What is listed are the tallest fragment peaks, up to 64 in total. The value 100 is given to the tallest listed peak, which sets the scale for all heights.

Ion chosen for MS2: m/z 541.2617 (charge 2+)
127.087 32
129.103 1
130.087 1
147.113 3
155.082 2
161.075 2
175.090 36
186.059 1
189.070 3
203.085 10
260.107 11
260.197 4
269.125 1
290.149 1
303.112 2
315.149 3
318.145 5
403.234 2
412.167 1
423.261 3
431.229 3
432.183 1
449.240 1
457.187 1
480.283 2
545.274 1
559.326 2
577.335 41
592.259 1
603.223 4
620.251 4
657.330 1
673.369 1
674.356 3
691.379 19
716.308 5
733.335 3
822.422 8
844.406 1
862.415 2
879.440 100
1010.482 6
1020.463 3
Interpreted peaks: [(147.11, "y1 +K"), (260.20, "y2 +L"), (423.26, "y3 +Y"), (480.28, "y4 +G"), (577.34, "y5 +P"), (691.38, "y6 +N"), (822.42, "y7 +M"), (879.44, "y8 +G"), (1010.48, "y9 +M"), (203.09, "b2 +AM"), (260.11, "b3 +G"), (129.10, "y1-H2O"), (130.09, "y1-NH3"), (674.36, "y6-NH3"), (862.42, "y8-NH3"), (175.09, "a2"), (127.09, "internal-PG-CO"), (155.08, "internal-PG"), (161.08, "internal-MG-CO"), (189.07, "internal-MG"), (269.13, "internal-NPG"), (303.11, "internal-GMN"), (318.15, "internal-PGY"), (431.23, "internal-PGYL")]
Candidate peptides:
* AMGMNPGYLK	99%
Modifications: none | Monoisotopic mass: 1080.5096 Da | Explained intensity: 89% | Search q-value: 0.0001 | Order taken from the database: none

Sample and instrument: The study covers Spodoptera frugiperda and Trichoplusia ni. Sample details: strain: High Five; material: cells; extract: tryptic peptides, high pH reversed-phase prefractionated; method: MaxQuant Andromeda peak list, HCD FTMS. Protease for the digest: trypsin. Peaks come from MaxQuant's processed lists, in which most multiply charged fragments are given as 1+.